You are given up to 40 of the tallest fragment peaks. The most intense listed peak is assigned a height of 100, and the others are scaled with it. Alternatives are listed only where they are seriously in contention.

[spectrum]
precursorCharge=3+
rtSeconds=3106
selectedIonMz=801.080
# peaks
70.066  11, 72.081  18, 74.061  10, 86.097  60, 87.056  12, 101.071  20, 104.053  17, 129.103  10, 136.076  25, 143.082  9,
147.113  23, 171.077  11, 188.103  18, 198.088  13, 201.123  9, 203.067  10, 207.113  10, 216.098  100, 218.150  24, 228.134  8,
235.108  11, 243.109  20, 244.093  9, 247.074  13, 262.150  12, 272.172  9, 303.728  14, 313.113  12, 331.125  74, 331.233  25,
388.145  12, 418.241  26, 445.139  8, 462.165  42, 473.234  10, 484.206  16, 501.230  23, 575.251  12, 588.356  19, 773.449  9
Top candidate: SDANLIVTNGADLDQTGQSAVLAK (very likely)
Matched intensity: 40%
Assignments:
immonium V	72.081
y1++	74.061
immonium L/I	86.097
immonium N	87.056
immonium Q	101.071
y1-H2O	129.103
y1	147.113
y2-NH3	201.123
b2	203.067
y2	218.150
NGA internal	243.109
GAD internal	244.093
y3	331.233
b4	388.145
a5	473.234
b5-NH3	484.206
b5	501.230
y8	773.449
Probably mixed in: NTDMIMGSYGIGVSR/2 at m/z 800.88, with b2 216.098, y2 262.150, b3 331.125, y4 418.241, b4 462.165, b5 575.251

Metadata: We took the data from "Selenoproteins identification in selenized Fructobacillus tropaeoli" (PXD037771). Organism of origin: Fructobacillus tropaeoli. The proteins were cleaved with trypsin. Acquisition: HCD on Q Exactive HF.